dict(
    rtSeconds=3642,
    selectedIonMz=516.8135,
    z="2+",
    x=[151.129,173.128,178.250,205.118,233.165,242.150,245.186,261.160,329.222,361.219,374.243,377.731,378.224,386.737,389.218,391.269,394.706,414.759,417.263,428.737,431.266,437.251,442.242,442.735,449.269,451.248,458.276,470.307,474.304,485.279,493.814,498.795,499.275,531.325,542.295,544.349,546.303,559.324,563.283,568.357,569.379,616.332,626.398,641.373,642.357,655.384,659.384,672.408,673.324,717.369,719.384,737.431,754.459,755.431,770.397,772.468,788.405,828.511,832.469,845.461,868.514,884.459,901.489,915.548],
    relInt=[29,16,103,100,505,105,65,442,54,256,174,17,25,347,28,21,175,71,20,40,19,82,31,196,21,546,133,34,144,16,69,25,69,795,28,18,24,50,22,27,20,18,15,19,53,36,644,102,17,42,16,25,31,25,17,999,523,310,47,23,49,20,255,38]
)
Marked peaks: y_2 = 205.118 | a_2 = 233.165 | internal IQ = 242.150 | b_2 = 261.160 | y_3 = 361.219 | b_3 = 374.243 | y_7-H2O²⁺ = 377.731 | y_7-NH3²⁺ = 378.224 | y_7²⁺ = 386.737 | b_7²⁺ = 414.759 | b_8-H2O²⁺ = 449.269 | b_8²⁺ = 458.276 | y_4 = 474.304 | b_4-NH3 = 485.279 | y_5 = 531.325 | b_5-NH3 = 542.295 | b_5 = 559.324 | y_6-H2O = 641.373 | y_6-NH3 = 642.357 | b_6-NH3 = 655.384 | y_6 = 659.384 | b_6 = 672.408 | y_7-H2O = 754.459 | y_7 = 772.468 | b_7 = 828.511 | b_8 = 915.548
Candidate: FIIQGLRSV
Posterior probability: 0.99
Modified residues: none
Theoretical neutral mass: 1031.6128 Da
Precursor mass error: -0.3 ppm
Cleavages seen: 7 of 8
Species: Homo sapiens
Observed mass: 1031.612 Da
Further peaks fit a co-eluting peptide: RLFEGNALL, 2+, precursor 516.80. Ions: y_2 = 245.186 | b_3 = 417.263 | b_4 = 546.303 | y_6 = 616.332 | b_6 = 717.369 | b_7 = 788.405 | b_8 = 901.489

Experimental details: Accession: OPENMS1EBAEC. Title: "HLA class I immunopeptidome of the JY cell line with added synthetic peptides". The sample derives from Homo sapiens. Sample conditions: strain: JY cell line. The peptides were measured without protease digestion. Fragmented using CID.